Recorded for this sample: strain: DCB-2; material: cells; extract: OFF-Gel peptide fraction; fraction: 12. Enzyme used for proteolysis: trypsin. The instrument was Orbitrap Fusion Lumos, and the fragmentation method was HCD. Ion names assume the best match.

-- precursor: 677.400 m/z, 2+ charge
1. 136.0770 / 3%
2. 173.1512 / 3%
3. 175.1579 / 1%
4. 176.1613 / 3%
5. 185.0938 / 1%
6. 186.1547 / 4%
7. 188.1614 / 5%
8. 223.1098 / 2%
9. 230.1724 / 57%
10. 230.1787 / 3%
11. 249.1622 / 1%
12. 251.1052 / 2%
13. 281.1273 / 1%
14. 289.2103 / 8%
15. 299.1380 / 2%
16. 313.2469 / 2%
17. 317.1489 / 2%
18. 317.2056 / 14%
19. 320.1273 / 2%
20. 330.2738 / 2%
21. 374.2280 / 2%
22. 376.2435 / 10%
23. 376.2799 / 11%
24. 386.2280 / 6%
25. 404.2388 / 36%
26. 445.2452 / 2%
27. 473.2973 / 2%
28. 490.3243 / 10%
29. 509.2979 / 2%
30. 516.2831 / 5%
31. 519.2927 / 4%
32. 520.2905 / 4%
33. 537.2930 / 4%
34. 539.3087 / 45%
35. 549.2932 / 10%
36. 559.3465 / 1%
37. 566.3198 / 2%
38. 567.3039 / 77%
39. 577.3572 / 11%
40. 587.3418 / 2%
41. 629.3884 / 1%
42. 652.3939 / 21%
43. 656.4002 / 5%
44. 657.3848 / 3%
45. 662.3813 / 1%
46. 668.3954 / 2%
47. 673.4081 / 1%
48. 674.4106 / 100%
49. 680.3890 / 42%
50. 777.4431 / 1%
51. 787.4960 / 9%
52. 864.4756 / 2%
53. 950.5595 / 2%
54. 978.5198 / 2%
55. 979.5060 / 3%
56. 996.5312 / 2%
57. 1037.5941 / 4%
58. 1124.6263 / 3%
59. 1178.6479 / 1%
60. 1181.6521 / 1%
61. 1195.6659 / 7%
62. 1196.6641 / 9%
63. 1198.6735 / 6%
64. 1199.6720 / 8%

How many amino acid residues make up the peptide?
The peptide is 8 residues long.

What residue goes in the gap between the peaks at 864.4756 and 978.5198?
The peaks are 114.0442 apart, matching asparagine (N) with residue mass 114.0429.

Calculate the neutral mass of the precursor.
The value is 1352.785 Da, the product of (m/z − 1.00728) and 2.

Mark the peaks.
136.0770 (immonium Y); 185.0938 (internal-PS); 223.1098 (internal-SY-CO); 230.1724 (intact tag); 251.1052 (internal-SY); 281.1273 (internal-PSN-H2O); 289.2103 (a1); 299.1380 (internal-PSN); 317.2056 (b1); 376.2435 (a2); 376.2799 (y1); 386.2280 (b2-H2O); 404.2388 (b2); 473.2973 (y2-NH3); 490.3243 (y2); 539.3087 (a3); 549.2932 (b3-H2O); 559.3465 (y3-H2O); 567.3039 (b3); 577.3572 (y3); 652.3939 (a4); 656.4002 (y4-H2O); 657.3848 (y4-NH3); 662.3813 (b4-H2O); 668.3954 (precursor-H2O++); 674.4106 (y4); 680.3890 (b4); 777.4431 (b5); 787.4960 (y5); 864.4756 (b6); 950.5595 (y6); 978.5198 (b7); 1037.5941 (y7)

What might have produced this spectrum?
[TMT6plex]-SSYIPSNK[TMT6plex] (confidence 99%)

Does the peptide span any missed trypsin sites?
None were missed.

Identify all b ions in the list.
b1, b2, b3, b4, b5, b6 and b7.

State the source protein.
VanW family protein (Dhaf_4437, B8FVP0), residues 431 to 438.

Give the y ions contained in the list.
y1, y2, y3, y4, y5, y6 and y7.